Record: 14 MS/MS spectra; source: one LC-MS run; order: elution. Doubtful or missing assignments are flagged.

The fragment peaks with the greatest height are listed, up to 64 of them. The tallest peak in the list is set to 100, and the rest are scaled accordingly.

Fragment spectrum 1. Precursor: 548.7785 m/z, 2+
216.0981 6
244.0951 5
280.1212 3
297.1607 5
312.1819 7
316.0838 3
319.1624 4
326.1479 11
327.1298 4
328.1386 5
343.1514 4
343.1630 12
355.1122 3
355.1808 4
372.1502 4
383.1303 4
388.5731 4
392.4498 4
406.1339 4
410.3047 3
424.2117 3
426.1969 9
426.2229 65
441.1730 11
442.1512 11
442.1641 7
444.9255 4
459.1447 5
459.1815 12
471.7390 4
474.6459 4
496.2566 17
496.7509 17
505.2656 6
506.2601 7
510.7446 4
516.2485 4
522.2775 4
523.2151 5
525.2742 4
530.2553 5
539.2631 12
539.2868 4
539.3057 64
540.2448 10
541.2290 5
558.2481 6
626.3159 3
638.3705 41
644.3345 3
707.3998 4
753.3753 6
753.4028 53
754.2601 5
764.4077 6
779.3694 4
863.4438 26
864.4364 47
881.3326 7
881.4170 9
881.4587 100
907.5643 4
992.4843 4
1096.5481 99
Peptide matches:
1. SQQDVLGGHR (confident)
Ions assigned: 216.0981: b2+ | 244.0951: int. QD | 312.1819: y2+ | 326.1479: b3-H2O+ | 327.1298: b3-NH3+ | 343.1630: int. QDV | 372.1502: int. QQD | 426.2229: y4+ | 441.1730: b4-H2O+ | 442.1512: b4-NH3+ | 459.1815: b4+ | 496.2566: y9-H2O++ | 496.7509: y9-NH3++ | 505.2656: y9++ | 522.2775: y5-NH3+ | 530.2553: a5+ | 539.3057: y5+ | 540.2448: b5-H2O+ | 541.2290: b5-NH3+ | 558.2481: b5+ | 638.3705: y6+ | 753.4028: y7+ | 863.4438: y8-H2O+ | 864.4364: y8-NH3+ | 881.4587: y8+ | 992.4843: y9-NH3+ | 1096.5481: p+

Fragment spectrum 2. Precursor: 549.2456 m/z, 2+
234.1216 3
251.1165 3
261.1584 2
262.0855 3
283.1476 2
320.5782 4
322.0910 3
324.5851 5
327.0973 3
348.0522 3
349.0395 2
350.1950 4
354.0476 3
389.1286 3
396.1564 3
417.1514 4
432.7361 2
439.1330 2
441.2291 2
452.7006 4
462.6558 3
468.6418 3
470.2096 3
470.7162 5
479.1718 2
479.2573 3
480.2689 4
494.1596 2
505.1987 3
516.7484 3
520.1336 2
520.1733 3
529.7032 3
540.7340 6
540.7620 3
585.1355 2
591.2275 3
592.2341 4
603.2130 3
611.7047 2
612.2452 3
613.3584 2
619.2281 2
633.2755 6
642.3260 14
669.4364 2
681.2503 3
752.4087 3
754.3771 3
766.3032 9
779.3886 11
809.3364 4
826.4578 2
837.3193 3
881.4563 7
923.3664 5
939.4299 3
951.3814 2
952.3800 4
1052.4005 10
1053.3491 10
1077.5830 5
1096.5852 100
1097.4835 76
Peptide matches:
1. GTC[Carbamidomethyl]HYFANK (fairly confident)
Ions assigned: 261.1584: y2+ | 470.2096: y7++ | 479.2573: y4+ | 540.7340: p-NH3++ | 619.2281: b5+ | 642.3260: y5+ | 766.3032: b6+ | 779.3886: y6+ | 837.3193: b7+ | 939.4299: y7+ | 951.3814: b8+ | 1097.4835: p+

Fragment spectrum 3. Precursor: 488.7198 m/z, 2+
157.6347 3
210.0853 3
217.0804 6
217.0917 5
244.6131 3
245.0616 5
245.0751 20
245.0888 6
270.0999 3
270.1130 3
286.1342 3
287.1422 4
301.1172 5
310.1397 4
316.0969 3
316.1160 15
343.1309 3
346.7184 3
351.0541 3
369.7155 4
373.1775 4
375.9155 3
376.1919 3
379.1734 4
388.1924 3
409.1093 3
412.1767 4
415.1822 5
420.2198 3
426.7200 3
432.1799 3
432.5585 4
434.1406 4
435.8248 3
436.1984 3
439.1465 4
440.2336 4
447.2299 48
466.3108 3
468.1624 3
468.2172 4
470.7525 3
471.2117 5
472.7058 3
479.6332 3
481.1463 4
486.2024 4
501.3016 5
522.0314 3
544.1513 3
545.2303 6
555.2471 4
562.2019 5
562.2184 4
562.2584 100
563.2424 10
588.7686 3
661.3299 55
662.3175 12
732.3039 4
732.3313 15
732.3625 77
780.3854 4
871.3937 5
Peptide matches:
1. EADVEPMVS (leaning)
Ions assigned: 316.1160: b3+ | 415.1822: b4+ | 562.2584: y5+ | 661.3299: y6+ | 871.3937: b8+

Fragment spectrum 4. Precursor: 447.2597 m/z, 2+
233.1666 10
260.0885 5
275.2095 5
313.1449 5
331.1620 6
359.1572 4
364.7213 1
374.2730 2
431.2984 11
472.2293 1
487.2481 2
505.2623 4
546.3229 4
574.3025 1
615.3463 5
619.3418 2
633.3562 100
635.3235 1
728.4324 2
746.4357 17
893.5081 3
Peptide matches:
1. FIVSVSNK (fairly confident)
Ions assigned: 233.1666: a2+ | 331.1620: y3-NH3+ | 364.7213: y7-H2O++ | 546.3229: b5+ | 615.3463: b6-H2O+ | 633.3562: b6+ | 728.4324: y7-H2O+ | 746.4357: y7+ | 893.5081: p+

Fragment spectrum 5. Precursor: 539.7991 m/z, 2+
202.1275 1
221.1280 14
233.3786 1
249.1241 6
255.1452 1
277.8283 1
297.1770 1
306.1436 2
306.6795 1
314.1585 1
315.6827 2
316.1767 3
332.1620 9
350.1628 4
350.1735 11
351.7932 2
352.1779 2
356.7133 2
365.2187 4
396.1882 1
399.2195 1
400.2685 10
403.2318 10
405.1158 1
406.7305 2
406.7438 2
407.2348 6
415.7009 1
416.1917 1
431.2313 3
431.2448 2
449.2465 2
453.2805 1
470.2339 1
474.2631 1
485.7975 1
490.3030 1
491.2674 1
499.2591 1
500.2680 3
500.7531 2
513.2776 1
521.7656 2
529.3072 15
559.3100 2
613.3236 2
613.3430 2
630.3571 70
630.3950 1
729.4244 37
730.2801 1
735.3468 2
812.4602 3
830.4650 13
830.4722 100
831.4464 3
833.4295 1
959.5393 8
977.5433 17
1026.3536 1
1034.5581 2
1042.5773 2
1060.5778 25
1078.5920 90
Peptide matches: none found

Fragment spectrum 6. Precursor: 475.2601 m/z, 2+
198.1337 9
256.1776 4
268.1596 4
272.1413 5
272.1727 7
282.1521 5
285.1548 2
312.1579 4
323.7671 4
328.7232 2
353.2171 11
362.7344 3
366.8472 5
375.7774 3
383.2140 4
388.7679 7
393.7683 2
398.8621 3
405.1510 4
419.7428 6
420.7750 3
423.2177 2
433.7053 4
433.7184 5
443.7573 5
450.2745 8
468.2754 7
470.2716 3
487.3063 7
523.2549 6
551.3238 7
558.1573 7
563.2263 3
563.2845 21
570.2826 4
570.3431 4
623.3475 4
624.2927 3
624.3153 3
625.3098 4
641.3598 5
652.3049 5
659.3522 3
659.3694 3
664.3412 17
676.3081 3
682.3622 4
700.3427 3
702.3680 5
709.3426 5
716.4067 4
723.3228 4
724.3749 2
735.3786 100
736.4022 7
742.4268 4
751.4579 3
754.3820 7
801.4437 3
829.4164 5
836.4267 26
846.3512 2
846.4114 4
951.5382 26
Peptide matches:
1. ITATYQPR (confident)
Ions assigned: 272.1727: y2+ | 282.1521: y4++ | 664.3412: y5+ | 735.3786: y6+ | 836.4267: y7+

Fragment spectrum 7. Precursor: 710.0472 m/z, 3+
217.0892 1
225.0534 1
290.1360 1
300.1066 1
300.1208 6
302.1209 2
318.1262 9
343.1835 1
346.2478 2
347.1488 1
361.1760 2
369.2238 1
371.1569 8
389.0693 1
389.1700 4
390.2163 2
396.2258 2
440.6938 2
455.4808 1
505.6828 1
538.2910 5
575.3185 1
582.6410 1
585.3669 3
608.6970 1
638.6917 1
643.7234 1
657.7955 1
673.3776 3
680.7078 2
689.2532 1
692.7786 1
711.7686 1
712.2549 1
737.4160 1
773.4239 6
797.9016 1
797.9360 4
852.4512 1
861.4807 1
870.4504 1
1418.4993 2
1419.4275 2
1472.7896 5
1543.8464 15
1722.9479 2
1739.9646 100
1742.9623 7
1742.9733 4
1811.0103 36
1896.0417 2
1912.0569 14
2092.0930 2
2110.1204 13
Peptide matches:
1. SETAPVAQAASTATEKPAAAKK (fairly confident)
Ions assigned: 290.1360: a3+ | 300.1208: b3-H2O+ | 318.1262: b3+ | 346.2478: y3+ | 371.1569: b4-H2O+ | 389.1700: b4+ | 396.2258: int. PVAQ | 585.3669: y6+ | 861.4807: y18-H2O++ | 1472.7896: y15+ | 1543.8464: y16+ | 1722.9479: y18-NH3+ | 1739.9646: y18+ | 1811.0103: y19+ | 1912.0569: y20+

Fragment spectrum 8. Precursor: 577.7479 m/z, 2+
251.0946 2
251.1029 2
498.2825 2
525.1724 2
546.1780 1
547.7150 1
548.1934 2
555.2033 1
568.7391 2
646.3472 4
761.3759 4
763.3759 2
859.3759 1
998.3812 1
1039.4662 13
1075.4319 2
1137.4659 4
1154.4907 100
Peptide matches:
1. DYDDMSPRR (fairly confident)
Ions assigned: 251.1029: a2+ | 498.2825: y4-NH3+ | 568.7391: p-H2O++ | 646.3472: y5+ | 761.3759: y6+ | 859.3759: y7-NH3+ | 1039.4662: y8+ | 1154.4907: p+

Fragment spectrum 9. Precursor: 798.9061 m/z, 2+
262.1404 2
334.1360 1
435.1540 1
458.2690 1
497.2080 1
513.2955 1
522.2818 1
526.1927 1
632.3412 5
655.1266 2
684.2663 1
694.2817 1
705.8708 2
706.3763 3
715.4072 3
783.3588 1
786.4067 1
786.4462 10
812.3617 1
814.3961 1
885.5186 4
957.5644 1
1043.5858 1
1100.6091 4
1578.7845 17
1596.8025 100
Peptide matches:
1. EGFYGSAVATRPVDK (confident)
Ions assigned: 262.1404: y2+ | 334.1360: b3+ | 458.2690: y4+ | 497.2080: b4+ | 513.2955: y10-H2O++ | 632.3412: y12++ | 694.2817: b7-H2O+ | 705.8708: y13++ | 706.3763: y13++ isotope | 715.4072: y6+ | 786.4462: y7+ | 885.5186: y8+ | 1043.5858: y10+ | 1100.6091: y11+ | 1596.8025: p+

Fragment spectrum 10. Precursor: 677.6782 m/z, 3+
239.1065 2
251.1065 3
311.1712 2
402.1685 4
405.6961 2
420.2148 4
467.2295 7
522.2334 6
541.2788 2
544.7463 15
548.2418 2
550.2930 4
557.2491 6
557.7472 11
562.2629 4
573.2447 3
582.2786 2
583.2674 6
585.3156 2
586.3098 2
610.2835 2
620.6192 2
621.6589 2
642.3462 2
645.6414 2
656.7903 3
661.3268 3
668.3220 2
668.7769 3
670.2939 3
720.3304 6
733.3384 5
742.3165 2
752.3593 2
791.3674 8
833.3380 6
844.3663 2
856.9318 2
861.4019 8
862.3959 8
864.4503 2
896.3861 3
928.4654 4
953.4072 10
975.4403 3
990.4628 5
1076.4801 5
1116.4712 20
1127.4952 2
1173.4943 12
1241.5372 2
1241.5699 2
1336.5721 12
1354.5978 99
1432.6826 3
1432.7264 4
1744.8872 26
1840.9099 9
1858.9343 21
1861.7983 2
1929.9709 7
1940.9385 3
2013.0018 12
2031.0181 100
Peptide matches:
1. TANPSKTIDLGAAAHYTGDK (confident)
Ions assigned: 420.2148: y4+ | 467.2295: y9++ | 541.2788: b11-NH3++ | 582.2786: b6-NH3+ | 583.2674: y5+ | 585.3156: b12++ | 642.3462: int. PSKTID | 720.3304: y6+ | 791.3674: y7+ | 856.9318: b17++ | 862.3959: y8+ | 864.4503: y17-NH3++ | 928.4654: b9+ | 990.4628: y10+ | 1432.7264: y14+ | 1744.8872: y17+ | 1840.9099: y18-H2O+ | 1858.9343: y18+ | 1929.9709: y19+ | 2031.0181: p+

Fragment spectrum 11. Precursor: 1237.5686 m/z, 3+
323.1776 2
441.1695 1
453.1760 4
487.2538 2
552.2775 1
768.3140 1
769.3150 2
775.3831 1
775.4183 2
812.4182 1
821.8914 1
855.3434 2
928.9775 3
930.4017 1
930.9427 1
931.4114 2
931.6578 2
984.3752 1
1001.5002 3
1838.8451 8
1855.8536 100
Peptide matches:
1. NSLGQRVYFAVEDTDC[Carbamidomethyl]C[Carbamidomethyl]TRNC[Carbamidomethyl]C[Carbamidomethyl]GASRPFTLR (tentative)
Ions assigned: 1838.8451: y15-NH3+ | 1855.8536: b16+

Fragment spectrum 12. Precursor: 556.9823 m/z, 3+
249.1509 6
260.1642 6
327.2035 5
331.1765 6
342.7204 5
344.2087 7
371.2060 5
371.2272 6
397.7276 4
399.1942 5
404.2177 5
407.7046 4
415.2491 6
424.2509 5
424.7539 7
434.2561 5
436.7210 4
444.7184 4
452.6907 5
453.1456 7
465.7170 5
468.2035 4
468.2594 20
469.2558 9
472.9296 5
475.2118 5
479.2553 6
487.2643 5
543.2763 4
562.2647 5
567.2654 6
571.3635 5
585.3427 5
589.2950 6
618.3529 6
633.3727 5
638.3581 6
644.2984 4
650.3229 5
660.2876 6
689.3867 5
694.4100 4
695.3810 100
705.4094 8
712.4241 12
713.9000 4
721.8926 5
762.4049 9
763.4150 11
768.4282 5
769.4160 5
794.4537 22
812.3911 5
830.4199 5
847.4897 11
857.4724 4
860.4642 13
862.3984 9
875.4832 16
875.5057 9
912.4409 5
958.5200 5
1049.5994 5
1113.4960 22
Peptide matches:
1. LEKDLIYVGGLPHSK (confident)
Ions assigned: 327.2035: int. VGGL | 371.2060: y3+ | 371.2272: b3+ | 397.7276: y8++ | 468.2594: y4+ | 479.2553: y9++ | 638.3581: y6+ | 694.4100: b6-H2O+ | 695.3810: y7+ | 712.4241: b6+ | 713.9000: y13++ | 769.4160: y14-H2O++ | 794.4537: y8+ | 847.4897: a7+ | 857.4724: b7-H2O+ | 875.4832: b7+

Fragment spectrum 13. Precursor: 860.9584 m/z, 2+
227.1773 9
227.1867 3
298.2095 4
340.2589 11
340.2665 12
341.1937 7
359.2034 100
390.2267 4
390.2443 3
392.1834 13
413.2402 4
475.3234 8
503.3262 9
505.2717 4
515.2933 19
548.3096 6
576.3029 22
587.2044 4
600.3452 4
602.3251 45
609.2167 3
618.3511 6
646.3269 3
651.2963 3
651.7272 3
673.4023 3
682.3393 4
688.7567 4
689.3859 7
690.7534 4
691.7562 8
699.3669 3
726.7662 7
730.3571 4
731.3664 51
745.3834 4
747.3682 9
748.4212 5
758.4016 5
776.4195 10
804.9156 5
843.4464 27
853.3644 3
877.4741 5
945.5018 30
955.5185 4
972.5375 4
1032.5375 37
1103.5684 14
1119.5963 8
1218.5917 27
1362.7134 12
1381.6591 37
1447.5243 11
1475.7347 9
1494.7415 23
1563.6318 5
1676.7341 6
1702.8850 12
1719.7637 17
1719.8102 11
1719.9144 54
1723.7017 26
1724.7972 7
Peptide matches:
1. LLIYSTSNLNSGVPSR (fairly confident)
Ions assigned: 227.1773: b2+ | 340.2589: b3+ | 341.1937: y3-H2O+ | 359.2034: y3+ | 475.3234: a4+ | 503.3262: b4+ | 515.2933: y5+ | 602.3251: y6+ | 673.4023: b6-H2O+ | 682.3393: y13-H2O++ | 1119.5963: b10+ | 1218.5917: y12+ | 1362.7134: b13+ | 1381.6591: y13+ | 1494.7415: y14+

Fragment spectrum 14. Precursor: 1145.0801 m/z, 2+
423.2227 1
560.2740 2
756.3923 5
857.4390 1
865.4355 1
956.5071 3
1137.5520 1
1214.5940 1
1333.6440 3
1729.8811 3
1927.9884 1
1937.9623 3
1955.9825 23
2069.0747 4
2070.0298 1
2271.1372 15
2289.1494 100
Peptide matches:
1. FWLVINEEGNMVTARQEPR (tentative)
Ions assigned: 1333.6440: b11+ | 1937.9623: y17-H2O+ | 1955.9825: y17+ | 2289.1494: p+

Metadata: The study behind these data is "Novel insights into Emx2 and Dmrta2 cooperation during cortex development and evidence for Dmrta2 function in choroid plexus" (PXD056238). The sample comes from Mus musculus. Mouse embryonic cortex was used for RIME (endogenous immunoprecipitation and mass spectrometry) to identify interaction partners of the transcription factor Emx2. The design likely compares wild-type samples against control immunoprecipitation. RIME immunoprecipitation, on-filter (FASP) digestion with trypsin, nanoUHPLC C18 column 75 um x 25 cm, 200 nl/min, timsTOF Pro PASEF acquisition. Proteins were proteolysed with trypsin. The experiment used timsTOF Pro as its mass spectrometer.